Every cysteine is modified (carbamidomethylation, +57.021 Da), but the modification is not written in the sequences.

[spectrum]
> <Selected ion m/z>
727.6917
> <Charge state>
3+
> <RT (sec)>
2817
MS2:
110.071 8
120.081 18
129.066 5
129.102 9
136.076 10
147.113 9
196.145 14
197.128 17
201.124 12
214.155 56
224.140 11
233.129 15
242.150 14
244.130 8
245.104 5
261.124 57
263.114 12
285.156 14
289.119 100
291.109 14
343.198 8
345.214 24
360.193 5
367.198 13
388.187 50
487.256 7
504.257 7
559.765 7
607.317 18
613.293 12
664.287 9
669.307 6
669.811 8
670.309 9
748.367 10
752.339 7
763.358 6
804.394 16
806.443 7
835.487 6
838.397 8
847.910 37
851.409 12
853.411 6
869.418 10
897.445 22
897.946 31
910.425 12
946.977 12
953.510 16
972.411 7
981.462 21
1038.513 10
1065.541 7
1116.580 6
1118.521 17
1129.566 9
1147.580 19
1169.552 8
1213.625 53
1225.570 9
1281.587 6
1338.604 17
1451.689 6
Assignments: 289.12 is b2, 261.12 is a2, 388.19 is b3, 847.91 is y15 2+, 897.95 is y16 2+ isotope, 897.45 is y16 2+, 981.46 is y8, 120.08 is immonium F, 1338.60 is y11, 1118.52 is y9, 804.39 is y14 2+, 367.20 is y3, 946.98 is y17 2+, 613.29 is b6-H2O, 910.43 is y7, 136.08 is immonium Y, 147.11 is y1, 129.10 is y1-H2O, 670.31 is y11 2+ isotope, 664.29 is y5, 244.13 is int VSG, 669.81 is y11 2+, 343.20 is int VVSG, 110.07 is immonium H, 559.77 is y9 2+, 487.26 is b4, 504.26 is y4, 763.36 is y6, 1451.69 is y12, 1281.59 is y10, 360.19 is a3
Match: (+26)-FDVVSGVIGYHAFVCHGYK (fairly confident)
Theoretical neutral mass: 2180.0513 Da; Precursor mass error: +0.9 ppm; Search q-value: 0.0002

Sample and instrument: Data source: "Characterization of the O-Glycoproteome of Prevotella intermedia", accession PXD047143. The sample material stems from Prevotella intermedia ATCC 25611 = DSM 20706. Recorded for this sample: strain: ATCC 25611. The sample was digested using trypsin. Analysis was carried out on Orbitrap Fusion Lumos.